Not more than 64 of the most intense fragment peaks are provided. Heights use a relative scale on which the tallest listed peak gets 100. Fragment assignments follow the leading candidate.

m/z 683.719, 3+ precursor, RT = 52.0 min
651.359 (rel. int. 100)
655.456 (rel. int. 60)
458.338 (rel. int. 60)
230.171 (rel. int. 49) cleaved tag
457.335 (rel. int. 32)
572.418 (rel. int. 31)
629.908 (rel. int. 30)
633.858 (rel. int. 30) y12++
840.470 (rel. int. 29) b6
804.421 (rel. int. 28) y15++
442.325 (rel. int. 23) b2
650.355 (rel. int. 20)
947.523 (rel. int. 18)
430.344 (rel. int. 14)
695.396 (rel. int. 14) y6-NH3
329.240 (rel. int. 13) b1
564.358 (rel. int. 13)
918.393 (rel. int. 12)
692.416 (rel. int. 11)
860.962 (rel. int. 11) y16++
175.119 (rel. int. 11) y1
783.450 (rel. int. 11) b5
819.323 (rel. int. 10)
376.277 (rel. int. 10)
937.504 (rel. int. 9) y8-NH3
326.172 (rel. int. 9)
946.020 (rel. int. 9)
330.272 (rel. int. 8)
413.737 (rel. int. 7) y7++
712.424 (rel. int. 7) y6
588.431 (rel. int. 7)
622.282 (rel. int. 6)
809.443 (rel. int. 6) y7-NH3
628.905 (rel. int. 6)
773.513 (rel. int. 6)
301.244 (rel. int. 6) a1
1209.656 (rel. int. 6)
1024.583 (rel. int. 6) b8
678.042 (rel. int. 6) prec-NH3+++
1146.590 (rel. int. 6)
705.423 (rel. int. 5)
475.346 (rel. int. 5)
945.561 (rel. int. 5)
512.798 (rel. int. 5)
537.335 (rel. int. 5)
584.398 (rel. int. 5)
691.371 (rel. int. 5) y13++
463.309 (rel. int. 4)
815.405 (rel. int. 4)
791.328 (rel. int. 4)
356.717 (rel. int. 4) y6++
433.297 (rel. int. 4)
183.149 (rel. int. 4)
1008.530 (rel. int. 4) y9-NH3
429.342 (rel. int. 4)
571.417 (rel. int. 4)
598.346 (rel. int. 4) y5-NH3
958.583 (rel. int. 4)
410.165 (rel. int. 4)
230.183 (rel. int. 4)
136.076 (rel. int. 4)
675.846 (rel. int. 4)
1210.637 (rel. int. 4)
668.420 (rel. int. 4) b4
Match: [+229.1629]-VIPEDGLAAQNPANVRR - very high
Modified residues: a TMT 6/10/11-plex tag on the N-terminus
Calculated mass: 2048.1330 Da
Matched intensity: 34%
Cleavages seen: 9 of 16
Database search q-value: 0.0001
From protein: 2-oxoglutarate dehydrogenase complex component E1 (OGDH, A0ABI7XWC9)
Species: Felis catus
Precursor neutral mass: 2048.135 Da

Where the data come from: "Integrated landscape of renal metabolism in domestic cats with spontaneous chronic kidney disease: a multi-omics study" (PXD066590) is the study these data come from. Species sampled: Felis catus. Experimental condition: material: kidney medulla. The peptides result from digestion with trypsin. Instrument = Orbitrap Fusion Lumos.